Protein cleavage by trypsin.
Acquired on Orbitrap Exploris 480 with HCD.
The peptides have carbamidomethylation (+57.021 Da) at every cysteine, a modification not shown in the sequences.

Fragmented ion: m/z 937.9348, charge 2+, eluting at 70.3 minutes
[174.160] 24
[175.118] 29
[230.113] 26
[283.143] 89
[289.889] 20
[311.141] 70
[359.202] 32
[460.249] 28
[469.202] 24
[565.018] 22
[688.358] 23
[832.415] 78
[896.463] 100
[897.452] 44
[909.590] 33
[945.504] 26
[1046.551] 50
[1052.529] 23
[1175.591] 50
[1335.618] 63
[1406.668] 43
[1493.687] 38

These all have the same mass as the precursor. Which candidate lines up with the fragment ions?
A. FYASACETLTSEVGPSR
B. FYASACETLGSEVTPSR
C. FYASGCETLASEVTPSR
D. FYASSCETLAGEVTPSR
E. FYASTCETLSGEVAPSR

B fits best. A count of matched b and y ions gives 11 for A, 13 for B, 8 for C, 8 for D and 6 for E.

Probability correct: 99%
Fragment matches: y1+ 175.12 | int. ASA 230.11 | a2+ 283.14 | b2+ 311.14 | y3+ 359.20 | y4+ 460.25 | b4+ 469.20 | y6+ 688.36 | y8+ 832.42 | y9+ 945.50 | y10+ 1046.55 | y11+ 1175.59 | y12+ 1335.62 | y13+ 1406.67 | y14+ 1493.69